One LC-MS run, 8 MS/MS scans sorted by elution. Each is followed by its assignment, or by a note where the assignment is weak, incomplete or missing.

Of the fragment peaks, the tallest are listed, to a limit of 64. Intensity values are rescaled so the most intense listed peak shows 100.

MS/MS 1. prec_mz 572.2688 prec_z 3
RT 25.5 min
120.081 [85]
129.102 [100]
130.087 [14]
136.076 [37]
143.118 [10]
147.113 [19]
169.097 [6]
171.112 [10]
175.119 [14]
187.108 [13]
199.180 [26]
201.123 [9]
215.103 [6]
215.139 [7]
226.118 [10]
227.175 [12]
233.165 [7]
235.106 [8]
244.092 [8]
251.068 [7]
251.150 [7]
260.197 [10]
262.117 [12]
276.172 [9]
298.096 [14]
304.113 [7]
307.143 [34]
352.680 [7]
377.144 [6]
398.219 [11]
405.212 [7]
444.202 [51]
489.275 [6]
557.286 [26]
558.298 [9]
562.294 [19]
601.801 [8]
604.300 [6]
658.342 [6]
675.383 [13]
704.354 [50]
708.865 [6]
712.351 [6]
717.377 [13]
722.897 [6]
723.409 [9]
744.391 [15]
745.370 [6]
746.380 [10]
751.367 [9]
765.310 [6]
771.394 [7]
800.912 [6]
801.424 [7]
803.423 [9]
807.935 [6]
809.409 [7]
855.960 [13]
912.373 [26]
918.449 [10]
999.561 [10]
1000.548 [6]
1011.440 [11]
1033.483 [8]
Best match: FKENYDDVFIHC[Carbamidomethyl]K, confident, 99%
Molecular formula: C78H111N19O23S; Precursor mass error: +1.4 ppm; Precursor neutral mass: 1713.785 Da; Stretches of unproven order: F1-K2, N4-Y5
Identified fragments: 147.113 -> y1, 307.143 -> y2, 444.202 -> y3, 557.286 -> y4, 704.354 -> y5, 352.680 -> y5(2+), 803.423 -> y6, 918.449 -> y7, 1033.483 -> y8, 276.172 -> b2, 405.212 -> b3, 912.373 -> b7, 1011.440 -> b8, 129.102 -> y1-H2O, 130.087 -> y1-NH3, 187.108 -> int DV-CO, 215.103 -> int DV, 244.092 -> int EN, 251.150 -> int IH, 298.096 -> int HC[Carbamidomethyl], 398.219 -> int FIH, 120.081 -> imm. F, 136.076 -> imm. Y

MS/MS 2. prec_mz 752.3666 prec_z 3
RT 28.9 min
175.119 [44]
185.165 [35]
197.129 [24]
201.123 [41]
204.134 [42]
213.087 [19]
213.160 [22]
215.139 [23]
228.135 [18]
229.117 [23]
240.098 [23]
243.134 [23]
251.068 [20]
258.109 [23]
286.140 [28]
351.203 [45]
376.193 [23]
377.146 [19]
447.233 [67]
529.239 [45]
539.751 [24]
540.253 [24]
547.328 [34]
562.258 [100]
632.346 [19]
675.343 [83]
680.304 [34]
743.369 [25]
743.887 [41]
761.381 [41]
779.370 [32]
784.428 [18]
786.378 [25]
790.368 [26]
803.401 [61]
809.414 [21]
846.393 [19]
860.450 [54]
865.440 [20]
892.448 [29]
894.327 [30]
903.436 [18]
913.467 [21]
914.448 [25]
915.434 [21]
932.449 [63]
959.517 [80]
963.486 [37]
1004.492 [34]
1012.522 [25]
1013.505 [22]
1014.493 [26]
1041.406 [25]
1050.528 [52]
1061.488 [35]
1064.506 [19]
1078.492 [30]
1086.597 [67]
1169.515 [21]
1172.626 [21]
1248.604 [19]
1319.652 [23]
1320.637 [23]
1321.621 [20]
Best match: KYDDQEDFKPNTLNPVFGK, probable, 90%
Molecular formula: C102H151N25O33; Precursor mass error: -5.6 ppm; Precursor neutral mass: 2254.078 Da; Stretches of unproven order: K1-Q5, E6-F8, P10-N14, G18-K19
Identified fragments: 204.134 -> y2, 351.203 -> y3, 547.328 -> y5, 1086.597 -> y10, 803.401 -> y14(2+), 1041.406 -> b8, 1169.515 -> b9, 903.436 -> b15(2+), 846.393 -> b14-NH3(2+)

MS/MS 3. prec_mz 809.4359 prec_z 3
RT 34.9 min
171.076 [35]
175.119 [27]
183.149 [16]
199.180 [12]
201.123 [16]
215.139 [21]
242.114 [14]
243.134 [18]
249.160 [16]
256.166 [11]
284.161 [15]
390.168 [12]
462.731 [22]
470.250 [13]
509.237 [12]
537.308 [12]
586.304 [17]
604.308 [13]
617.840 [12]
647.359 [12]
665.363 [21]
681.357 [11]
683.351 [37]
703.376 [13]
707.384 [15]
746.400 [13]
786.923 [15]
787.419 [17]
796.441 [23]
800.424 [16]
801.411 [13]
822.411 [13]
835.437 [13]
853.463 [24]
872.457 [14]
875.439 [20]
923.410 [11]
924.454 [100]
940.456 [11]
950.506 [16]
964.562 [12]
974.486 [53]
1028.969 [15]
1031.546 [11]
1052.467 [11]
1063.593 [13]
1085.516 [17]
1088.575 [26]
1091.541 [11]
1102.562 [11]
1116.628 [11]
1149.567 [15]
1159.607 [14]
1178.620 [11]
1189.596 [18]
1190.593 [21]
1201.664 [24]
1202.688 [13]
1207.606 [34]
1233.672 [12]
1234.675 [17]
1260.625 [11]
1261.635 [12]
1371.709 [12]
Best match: no peptide assigned
Precursor neutral mass: 2425.286 Da

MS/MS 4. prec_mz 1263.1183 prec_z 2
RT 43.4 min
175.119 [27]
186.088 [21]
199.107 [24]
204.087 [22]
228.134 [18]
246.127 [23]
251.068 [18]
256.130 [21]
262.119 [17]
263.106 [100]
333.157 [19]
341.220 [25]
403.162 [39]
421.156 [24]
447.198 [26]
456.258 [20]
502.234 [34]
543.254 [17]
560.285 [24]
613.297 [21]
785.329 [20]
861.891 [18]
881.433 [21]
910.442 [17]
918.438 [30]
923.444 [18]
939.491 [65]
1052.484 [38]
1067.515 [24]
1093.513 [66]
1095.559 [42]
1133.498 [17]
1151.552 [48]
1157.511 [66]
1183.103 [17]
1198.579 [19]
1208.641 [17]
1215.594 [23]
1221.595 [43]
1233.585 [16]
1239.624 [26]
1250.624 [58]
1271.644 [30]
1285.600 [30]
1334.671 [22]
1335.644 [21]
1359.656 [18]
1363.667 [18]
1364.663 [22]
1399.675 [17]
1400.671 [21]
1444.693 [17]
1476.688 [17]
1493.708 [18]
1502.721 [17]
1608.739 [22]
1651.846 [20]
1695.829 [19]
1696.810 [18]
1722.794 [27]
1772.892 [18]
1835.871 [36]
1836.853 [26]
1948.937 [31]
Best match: no reliable match
Precursor neutral mass: 2524.222 Da

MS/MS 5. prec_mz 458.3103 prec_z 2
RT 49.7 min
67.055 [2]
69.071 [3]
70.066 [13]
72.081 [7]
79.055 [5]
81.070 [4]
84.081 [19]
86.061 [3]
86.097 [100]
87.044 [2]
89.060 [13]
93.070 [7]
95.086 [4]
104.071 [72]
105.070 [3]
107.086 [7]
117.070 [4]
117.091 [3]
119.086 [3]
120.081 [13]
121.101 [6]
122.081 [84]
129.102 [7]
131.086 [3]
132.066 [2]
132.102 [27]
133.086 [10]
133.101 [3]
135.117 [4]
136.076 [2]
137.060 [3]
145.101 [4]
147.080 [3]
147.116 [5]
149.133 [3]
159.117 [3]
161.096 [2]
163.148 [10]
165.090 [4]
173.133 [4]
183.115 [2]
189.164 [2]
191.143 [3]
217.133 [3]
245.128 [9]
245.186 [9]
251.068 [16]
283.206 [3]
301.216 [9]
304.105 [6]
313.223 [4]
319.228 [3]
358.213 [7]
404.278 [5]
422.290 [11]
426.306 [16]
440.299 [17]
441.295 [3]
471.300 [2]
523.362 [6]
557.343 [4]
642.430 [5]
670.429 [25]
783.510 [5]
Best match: KAILPFLL as its M+1 isotope, possible, 50% / none of these, possible, 50%
Precursor neutral mass: 914.606 Da (M+1 peak)
Identified fragments: 132.102 -> y1, 245.186 -> y2, 313.223 -> b3, 426.306 -> b4, 523.362 -> b5, 670.429 -> b6, 783.510 -> b7, 183.115 -> b2-NH3, 642.430 -> a6, 358.213 -> int LPF, 70.066 -> imm. P, 84.081 -> imm. K-NH3, 86.097 -> imm. L/I, 120.081 -> imm. F

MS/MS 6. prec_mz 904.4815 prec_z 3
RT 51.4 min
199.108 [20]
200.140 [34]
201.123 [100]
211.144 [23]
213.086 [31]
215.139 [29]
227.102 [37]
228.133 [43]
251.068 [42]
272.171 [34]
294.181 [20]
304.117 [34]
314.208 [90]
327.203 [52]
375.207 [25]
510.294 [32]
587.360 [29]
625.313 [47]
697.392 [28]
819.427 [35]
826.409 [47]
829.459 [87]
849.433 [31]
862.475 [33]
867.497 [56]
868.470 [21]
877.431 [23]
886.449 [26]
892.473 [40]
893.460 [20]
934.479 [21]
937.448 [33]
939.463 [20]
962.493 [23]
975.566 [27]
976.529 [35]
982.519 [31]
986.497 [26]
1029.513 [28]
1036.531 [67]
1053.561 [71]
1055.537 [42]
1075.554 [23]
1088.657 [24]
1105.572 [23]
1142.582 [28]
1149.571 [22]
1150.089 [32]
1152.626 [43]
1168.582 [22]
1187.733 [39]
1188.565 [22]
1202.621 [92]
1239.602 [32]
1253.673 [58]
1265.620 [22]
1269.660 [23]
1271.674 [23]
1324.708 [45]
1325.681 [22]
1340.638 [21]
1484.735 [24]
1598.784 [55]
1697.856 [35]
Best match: SILVNIFGGIVNC[Carbamidomethyl]ATVADGITSAYKK, probable, 90%
Molecular formula: C121H199N31O37S; Precursor mass error: -5.1 ppm; Precursor neutral mass: 2710.423 Da; Stretches of unproven order: S1-I2, N5-I6, F7-G8, G9-I10, G19-I20, T21-K26
Identified fragments: 697.392 -> y6, 867.497 -> y8, 982.519 -> y9, 1053.561 -> y10, 1152.626 -> y11, 1253.673 -> y12, 1324.708 -> y13, 1484.735 -> y14, 1598.784 -> y15, 1697.856 -> y16, 849.433 -> y16(2+), 934.479 -> y18(2+), 1036.531 -> y20(2+), 1150.089 -> y22(2+), 201.123 -> b2, 314.208 -> b3, 510.294 -> b5-NH3, 228.133 -> int GGI, 327.203 -> int LVN

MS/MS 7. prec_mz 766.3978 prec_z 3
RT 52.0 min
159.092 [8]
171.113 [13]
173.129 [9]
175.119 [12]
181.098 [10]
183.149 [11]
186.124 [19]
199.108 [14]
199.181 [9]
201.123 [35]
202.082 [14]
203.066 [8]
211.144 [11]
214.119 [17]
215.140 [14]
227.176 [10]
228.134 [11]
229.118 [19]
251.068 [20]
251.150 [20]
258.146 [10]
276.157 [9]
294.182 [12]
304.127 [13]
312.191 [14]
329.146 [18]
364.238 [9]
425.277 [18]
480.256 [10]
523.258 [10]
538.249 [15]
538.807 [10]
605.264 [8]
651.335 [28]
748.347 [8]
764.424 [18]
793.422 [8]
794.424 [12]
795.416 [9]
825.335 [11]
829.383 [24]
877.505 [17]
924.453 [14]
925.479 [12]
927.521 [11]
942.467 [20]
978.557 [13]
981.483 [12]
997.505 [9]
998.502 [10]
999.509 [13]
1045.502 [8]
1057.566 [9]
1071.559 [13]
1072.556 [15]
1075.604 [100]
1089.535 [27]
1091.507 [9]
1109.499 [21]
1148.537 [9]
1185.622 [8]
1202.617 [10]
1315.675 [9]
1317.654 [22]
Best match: DLTQM[Oxidation]YGVQGIPTLILFDEK, confident, 99%
Molecular formula: C104H165N23O33S; Precursor mass error: +2.4 ppm; Precursor neutral mass: 2296.172 Da; Stretches of unproven order: D1-L2, T3-M5, Y6-G7, V8-G10, F17-D18, E19-K20
Identified fragments: 276.157 -> y2, 538.249 -> y4, 651.335 -> y5, 764.424 -> y6, 877.505 -> y7, 978.557 -> y8, 1075.604 -> y9, 229.118 -> b2, 605.264 -> b5, 825.335 -> b7, 1109.499 -> b10, 258.146 -> y2-H2O, 1045.502 -> b10-CH4SO, 201.123 -> a2, 294.182 -> int IPT-H2O, 312.191 -> int IPT, 425.277 -> int IPTL

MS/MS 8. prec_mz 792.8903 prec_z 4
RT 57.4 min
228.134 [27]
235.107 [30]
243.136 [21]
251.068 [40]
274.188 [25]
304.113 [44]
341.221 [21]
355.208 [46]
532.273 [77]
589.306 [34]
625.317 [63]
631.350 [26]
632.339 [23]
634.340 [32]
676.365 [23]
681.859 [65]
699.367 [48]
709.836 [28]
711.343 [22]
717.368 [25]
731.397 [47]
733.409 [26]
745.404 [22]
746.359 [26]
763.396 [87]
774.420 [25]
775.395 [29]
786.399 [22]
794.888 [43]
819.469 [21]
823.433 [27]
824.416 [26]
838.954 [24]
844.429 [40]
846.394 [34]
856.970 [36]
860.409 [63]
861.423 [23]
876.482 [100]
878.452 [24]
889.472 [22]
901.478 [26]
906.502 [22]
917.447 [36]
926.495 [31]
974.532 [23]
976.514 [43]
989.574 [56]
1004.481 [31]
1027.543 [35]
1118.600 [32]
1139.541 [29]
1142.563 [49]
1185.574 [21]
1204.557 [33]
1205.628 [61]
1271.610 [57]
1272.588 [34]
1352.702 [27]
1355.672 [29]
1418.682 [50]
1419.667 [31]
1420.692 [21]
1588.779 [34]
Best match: SFGTGLNLTNLDLSDNGISDASATC[Carbamidomethyl]IAEAIK, possible, 50% / none of these, possible, 50%
Precursor neutral mass: 3167.532 Da
Identified fragments: 976.514 -> y9, 532.273 -> y10(2+), 625.317 -> y12(2+), 1139.541 -> y22(2+), 235.107 -> b2, 1118.600 -> b11

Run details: The sample comes from Pocillopora acuta. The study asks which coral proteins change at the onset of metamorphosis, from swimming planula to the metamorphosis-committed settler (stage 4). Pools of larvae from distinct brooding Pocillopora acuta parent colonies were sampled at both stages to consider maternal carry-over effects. Experimental condition: material: whole larvae (pool of 10); time: planula larva. Protease: trypsin. Fragment spectra were generated by HCD and measured on Q Exactive HF.